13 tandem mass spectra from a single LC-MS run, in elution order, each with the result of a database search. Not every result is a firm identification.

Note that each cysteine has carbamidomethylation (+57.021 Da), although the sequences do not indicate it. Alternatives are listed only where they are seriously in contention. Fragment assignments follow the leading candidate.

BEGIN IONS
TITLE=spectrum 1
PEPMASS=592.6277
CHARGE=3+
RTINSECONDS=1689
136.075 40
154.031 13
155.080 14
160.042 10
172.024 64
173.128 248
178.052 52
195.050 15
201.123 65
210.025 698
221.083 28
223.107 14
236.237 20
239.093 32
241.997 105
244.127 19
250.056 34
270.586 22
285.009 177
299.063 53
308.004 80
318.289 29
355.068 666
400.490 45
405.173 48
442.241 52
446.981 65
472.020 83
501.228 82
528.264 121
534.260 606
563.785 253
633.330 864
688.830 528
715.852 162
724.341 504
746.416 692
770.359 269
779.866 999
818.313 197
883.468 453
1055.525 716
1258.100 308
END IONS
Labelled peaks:
779.866: y(16)-17^2+
633.330: y(7)
1055.525: y(11)
746.416: y(8)
534.260: y(6)
688.830: y(14)^2+
724.341: y(15)^2+
883.468: y(9)
563.785: y(12)^2+
173.128: a(2)
528.264: y(11)^2+
201.123: b(2)
442.241: y(9)^2+
136.075: imm(Y)
Proposed peptide: TVQASYAGDHLVGGGTSR [very high]

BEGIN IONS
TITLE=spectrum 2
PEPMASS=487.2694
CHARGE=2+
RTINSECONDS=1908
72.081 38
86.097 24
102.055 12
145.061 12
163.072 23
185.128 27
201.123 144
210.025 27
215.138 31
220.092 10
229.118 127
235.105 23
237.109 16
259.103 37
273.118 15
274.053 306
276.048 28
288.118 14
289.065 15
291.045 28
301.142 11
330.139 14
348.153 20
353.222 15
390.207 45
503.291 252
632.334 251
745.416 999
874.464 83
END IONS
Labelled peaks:
745.416: y(6)
503.291: y(4)
632.334: y(5)
201.123: a(2)
229.118: b(2)
874.464: y(7)
390.207: y(3)
72.081: imm(V)
86.097: imm(L/I)
102.055: imm(E)
Proposed peptide: VELELNTR [very high]

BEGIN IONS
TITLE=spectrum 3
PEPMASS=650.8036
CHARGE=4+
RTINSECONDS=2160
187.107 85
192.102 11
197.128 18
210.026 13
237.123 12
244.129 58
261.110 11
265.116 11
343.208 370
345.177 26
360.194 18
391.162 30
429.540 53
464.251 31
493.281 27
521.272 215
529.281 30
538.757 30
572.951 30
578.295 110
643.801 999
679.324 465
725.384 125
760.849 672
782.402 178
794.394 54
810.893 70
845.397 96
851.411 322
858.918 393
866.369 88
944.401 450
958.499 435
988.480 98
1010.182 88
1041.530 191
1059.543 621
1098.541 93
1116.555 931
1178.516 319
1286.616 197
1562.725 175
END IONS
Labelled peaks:
643.801: y(13)^2+
760.849: y(15)^2+
679.324: y(14)^2+
858.918: y(17)^2+
343.208: y(3)
851.411: y(9)
1286.616: y(13)
988.480: y(10)
866.369: b(8)-18
794.394: y(8)
429.540: y(13)^3+
572.951: y(17)^3+
529.281: y(5)
391.162: int. FQD
197.128: int. PV
360.194: int. PVY
237.123: a(2)
265.116: b(2)
Proposed peptide: YTFQDAGTPVYAPNSHGGAHADPAR [high]

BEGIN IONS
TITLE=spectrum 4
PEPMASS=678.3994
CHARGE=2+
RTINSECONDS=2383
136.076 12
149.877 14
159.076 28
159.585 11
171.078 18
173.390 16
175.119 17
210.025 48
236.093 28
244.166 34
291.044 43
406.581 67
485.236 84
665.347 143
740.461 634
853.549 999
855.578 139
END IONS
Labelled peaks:
853.549: y(9)
740.461: y(8)
485.236: b(6)-18
244.166: y(2)
159.076: b(2)
Proposed peptide: TGSGTVIGGVIVAPK [high]

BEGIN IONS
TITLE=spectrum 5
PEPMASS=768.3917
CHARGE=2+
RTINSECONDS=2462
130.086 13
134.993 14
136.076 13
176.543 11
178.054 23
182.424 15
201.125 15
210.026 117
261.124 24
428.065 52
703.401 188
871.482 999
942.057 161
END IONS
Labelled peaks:
871.482: y(9)
703.401: y(7)
261.124: b(2)
130.086: y(1)-17
136.076: imm(Y)
Proposed peptide: YPAEGFPAPSSALTK [low]

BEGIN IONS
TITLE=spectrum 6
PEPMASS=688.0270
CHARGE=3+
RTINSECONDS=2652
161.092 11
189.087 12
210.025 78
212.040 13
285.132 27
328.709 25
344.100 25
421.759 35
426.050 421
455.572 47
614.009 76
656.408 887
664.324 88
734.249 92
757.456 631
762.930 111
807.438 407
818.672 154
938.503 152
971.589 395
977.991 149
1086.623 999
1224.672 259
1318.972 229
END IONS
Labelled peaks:
1086.623: y(10)
656.408: y(6)
757.456: y(7)
807.438: y(15)^2+
971.589: y(9)
328.709: y(6)^2+
189.087: b(2)
161.092: a(2)
Proposed peptide: TSM[Oxidation]IGLGYHDTITPAVITR [high]

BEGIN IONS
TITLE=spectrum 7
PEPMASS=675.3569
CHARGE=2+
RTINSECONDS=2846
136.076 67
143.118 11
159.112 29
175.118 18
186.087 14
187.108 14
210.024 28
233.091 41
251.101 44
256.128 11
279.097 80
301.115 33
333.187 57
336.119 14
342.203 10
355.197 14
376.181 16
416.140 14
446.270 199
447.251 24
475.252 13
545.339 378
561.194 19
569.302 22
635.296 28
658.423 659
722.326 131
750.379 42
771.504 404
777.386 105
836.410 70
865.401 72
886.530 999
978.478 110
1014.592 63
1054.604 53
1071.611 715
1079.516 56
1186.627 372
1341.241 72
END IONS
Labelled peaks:
886.530: y(8)
1071.611: y(10)
658.423: y(6)
771.504: y(7)
545.339: y(5)
446.270: y(4)
279.097: b(2)
136.076: imm(Y)
1014.592: y(9)
333.187: y(3)
251.101: a(2)
301.115: int. DGQ
561.194: b(5)-18
175.118: y(1)
186.087: int. GQ
416.140: int. DGQD
336.119: b(3)
342.203: int. DLL
Proposed peptide: YDGQDLLVLSAR [very high]

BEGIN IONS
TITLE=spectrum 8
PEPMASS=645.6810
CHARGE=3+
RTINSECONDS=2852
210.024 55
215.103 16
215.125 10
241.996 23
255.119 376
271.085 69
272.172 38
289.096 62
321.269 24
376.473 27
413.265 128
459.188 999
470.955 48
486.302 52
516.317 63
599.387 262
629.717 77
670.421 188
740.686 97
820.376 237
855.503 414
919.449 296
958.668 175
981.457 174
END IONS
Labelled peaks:
855.503: y(8)
599.387: y(5)
670.421: y(6)
981.457: b(11)
486.302: y(4)
272.172: y(2)
215.103: b(2)
Proposed peptide: VDGQGDGVPVGVGQALTLPR [high]

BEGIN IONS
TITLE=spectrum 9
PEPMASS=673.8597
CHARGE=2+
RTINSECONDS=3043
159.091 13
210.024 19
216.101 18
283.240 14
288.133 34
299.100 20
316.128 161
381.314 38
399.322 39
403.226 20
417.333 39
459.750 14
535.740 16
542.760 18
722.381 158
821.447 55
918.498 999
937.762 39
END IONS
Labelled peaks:
918.498: y(9)
316.128: b(2)
722.381: y(7)
821.447: y(8)
288.133: a(2)
403.226: y(4)
459.750: y(9)^2+
159.091: imm(W)
Proposed peptide: WEIPVTFAGQAK [high]

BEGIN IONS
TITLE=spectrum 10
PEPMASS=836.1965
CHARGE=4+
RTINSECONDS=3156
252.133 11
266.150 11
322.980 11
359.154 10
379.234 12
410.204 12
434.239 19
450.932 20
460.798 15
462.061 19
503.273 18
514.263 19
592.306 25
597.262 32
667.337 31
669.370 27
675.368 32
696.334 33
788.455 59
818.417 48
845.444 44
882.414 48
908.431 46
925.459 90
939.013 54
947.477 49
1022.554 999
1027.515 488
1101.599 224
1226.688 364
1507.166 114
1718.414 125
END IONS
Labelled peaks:
1022.554: y(19)^2+
1027.515: b(11)
1226.688: y(11)
1101.599: y(21)^2+
788.455: y(7)
675.368: y(6)
669.370: b(7)
514.263: b(11)^2+
503.273: y(4)
359.154: int. TAAD
Proposed peptide: KQGAGQVTAADISAPAGVEIHNPELVIATLNEK [high]

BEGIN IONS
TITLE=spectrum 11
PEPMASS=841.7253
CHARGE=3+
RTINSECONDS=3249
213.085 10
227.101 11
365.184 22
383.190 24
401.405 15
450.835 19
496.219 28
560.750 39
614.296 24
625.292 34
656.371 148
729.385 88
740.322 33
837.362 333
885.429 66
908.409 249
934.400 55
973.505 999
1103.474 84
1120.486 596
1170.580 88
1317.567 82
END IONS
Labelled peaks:
1120.486: y(10)
837.362: y(7)
908.409: y(8)
1170.580: b(11)-18
1103.474: y(10)-17
1317.567: y(13)-18
560.750: y(10)^2+
625.292: y(5)
740.322: y(6)
383.190: b(4)-18
213.085: int. PD
Proposed peptide: EAVTMVDDLLTGGTPDAPDSYNNK [low]

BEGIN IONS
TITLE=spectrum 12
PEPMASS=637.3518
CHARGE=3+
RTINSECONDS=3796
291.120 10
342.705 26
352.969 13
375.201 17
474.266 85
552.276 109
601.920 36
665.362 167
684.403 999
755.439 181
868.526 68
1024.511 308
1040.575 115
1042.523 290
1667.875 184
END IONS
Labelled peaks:
684.403: y(6)
1024.511: b(9)-18
1042.523: b(9)
755.439: y(7)
665.362: b(6)
552.276: b(5)
474.266: y(4)
868.526: y(8)
342.705: y(6)^2+
375.201: y(3)
Proposed peptide: SVVHELFTEIAPLVAER [high]

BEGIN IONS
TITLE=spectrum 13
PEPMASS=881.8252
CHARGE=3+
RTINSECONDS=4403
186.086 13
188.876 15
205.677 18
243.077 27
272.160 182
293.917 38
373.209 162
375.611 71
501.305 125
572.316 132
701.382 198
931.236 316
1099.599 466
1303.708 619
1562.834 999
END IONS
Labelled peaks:
1099.599: y(10)
701.382: y(6)
272.160: b(3)
373.209: y(3)
501.305: y(4)
Proposed peptide: SALLNAASIAGLFLTTEAVVAEKPEK [low]

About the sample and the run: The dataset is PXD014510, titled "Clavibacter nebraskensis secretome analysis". Taxonomy: Clavibacter nebraskensis NCPPB 2581. Secretomes of a highly aggressive and a weakly aggressive Clavibacter nebraskensis strain were compared after growth in host (corn) and non-host (tomato) xylem sap. The design crosses two strains with two xylem sap media, with biological replicates, analysed by bottom-up proteomics. Cells removed by centrifugation and filtration; filtrate concentrated (10 kDa), TCA-acetone precipitation, reduction, alkylation, dialysis, trypsin digestion, C18 desalting; nanoLC (C18, 120 min gradient) Q Exactive. Sample conditions: material: bacterial secretome; strain: DOAB232 (weakly aggressive); medium: tomato xylem sap (non-host). Digest: trypsin. Instrument used: Q Exactive.